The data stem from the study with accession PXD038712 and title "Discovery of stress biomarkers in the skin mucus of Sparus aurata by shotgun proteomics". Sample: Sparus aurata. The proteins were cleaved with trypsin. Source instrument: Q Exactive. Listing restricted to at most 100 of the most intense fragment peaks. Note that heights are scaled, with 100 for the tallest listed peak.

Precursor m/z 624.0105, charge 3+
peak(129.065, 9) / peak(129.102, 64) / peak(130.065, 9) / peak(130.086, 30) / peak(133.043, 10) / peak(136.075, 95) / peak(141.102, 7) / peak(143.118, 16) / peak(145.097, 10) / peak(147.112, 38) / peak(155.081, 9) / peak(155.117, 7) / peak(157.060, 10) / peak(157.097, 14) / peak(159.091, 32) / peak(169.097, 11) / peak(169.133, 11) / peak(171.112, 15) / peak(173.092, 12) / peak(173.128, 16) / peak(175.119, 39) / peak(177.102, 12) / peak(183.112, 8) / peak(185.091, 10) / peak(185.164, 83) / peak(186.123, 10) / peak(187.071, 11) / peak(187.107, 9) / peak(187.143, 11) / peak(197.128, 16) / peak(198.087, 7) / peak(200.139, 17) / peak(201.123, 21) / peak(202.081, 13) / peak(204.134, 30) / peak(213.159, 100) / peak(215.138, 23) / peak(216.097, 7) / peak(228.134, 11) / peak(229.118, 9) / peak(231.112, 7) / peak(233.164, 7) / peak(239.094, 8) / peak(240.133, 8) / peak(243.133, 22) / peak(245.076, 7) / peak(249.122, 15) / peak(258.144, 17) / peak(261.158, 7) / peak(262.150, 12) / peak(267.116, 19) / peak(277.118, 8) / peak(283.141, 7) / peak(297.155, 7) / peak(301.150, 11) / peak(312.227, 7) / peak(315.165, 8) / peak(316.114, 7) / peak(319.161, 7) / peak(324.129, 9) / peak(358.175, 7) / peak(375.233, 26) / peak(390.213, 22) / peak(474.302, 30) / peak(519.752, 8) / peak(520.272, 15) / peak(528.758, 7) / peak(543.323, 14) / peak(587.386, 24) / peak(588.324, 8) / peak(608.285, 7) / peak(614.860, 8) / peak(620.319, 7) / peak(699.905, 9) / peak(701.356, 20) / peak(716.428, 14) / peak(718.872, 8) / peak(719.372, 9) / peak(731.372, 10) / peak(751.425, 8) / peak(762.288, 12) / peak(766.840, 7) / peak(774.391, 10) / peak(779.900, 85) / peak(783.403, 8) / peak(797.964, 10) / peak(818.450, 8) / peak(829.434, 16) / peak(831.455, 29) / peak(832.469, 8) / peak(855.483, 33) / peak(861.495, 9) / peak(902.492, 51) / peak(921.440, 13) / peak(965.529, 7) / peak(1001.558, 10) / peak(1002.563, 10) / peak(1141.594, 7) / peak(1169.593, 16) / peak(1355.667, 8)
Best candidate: VLVPSTDRNALNSLWGK
Estimated probability: 90%
Next best: none close
Formula: C83H136N24O25 | Error: -0.6 ppm | Species: Sparus aurata | Precursor neutral mass: 1869.010 Da
Assignments: 129.10 (y1-H2O) | 130.09 (y1-NH3) | 147.11 (y1) | 159.09 (imm(W)) | 185.16 (a2) | 186.12 (y2-H2O) | 187.11 (y2-NH3) | 204.13 (y2) | 213.16 (b2) | 297.16 (internal-LNS-H2O) | 312.23 (b3) | 315.17 (internal-LNS) | 390.21 (y3) | 520.27 (y14 3+) | 731.37 (y13 2+) | 779.90 (y14 2+) | 829.43 (y15 2+)